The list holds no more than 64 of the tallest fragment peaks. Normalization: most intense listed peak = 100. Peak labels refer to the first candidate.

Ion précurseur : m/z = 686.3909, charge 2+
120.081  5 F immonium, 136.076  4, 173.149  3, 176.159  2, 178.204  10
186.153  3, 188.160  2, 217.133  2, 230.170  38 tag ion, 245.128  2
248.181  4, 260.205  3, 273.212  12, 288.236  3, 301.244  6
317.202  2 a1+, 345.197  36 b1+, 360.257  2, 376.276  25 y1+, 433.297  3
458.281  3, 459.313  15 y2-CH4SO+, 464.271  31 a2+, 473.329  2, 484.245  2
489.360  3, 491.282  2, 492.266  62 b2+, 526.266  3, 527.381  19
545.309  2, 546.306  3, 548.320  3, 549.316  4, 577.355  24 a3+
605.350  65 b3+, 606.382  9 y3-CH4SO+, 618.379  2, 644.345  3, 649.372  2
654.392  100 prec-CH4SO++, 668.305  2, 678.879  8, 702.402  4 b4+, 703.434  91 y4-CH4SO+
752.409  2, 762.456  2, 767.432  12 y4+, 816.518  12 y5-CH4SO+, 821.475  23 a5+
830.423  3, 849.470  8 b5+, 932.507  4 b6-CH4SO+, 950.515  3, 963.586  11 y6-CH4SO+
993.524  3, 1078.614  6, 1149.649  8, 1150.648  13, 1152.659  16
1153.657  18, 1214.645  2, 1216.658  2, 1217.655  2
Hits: {"(+229.16)-DFLPFM(+15.99)K(+229.16)": "almost certain, 99%"}
Mods: a TMT 6/10/11-plex tag on the N-terminus, oxidation on M6 and a TMT 6/10/11-plex tag on K7; Formula: C60[13C]8H104N10[15N]2O15S; Monoisotopic mass: 1370.7674 Da; Explained intensity: 74%; Bonds covered: 6 of 6; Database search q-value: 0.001; Order not fixed by the main ion series: none

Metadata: The analysed material came from Mus musculus. Digestion of the proteins employed trypsin. Fragmentation: HCD; instrument: Orbitrap Fusion Lumos.